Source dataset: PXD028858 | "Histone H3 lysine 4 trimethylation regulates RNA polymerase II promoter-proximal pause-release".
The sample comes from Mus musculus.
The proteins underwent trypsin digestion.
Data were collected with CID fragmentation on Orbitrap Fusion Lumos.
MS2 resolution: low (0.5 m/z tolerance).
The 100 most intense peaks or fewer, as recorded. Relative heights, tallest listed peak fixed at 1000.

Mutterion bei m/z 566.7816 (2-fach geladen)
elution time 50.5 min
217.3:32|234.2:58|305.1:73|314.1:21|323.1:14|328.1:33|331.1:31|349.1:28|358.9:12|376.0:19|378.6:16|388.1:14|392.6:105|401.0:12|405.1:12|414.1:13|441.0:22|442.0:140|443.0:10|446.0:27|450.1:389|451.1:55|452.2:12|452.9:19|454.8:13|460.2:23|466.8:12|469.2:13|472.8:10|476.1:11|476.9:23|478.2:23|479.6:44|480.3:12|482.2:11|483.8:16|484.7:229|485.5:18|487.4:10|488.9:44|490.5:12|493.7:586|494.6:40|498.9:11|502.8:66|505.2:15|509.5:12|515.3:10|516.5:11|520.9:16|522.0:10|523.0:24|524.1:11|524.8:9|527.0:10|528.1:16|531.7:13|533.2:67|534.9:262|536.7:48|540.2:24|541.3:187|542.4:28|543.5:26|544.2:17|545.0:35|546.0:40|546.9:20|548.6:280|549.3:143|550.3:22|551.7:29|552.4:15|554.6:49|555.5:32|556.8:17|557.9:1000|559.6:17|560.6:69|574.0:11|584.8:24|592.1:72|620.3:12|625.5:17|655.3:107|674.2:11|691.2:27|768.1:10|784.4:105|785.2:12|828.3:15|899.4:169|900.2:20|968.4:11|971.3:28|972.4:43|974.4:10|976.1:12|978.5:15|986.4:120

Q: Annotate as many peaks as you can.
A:
mz,ion
234.2,y2
349.1,y3
478.2,y4
592.1,y5
691.2,y6
541.3,b2
655.3,b3
784.4,b4
392.6,b4++
899.4,b5
450.1,b5++
986.4,b6
493.7,b6++
331.1,y3-H2O
460.2,y4-H2O
484.7,b6-H2O++
557.9,prec-H2O++
542.4,b2 M+1
785.2,b4 M+1
900.2,b5 M+1

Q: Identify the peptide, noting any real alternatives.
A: [+304.2071]-HVNEDSQ (0.99)

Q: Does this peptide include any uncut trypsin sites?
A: None present.

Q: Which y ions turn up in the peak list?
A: y2, y3, y4, y5 and y6.

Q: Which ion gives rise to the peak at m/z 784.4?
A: m/z 784.4 is b4: the first 4 residues (HVNE), charge 1+.

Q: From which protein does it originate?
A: DNA-directed RNA polymerase II subunit RPB1 (Polr2a, P08775), residues 204 to 210.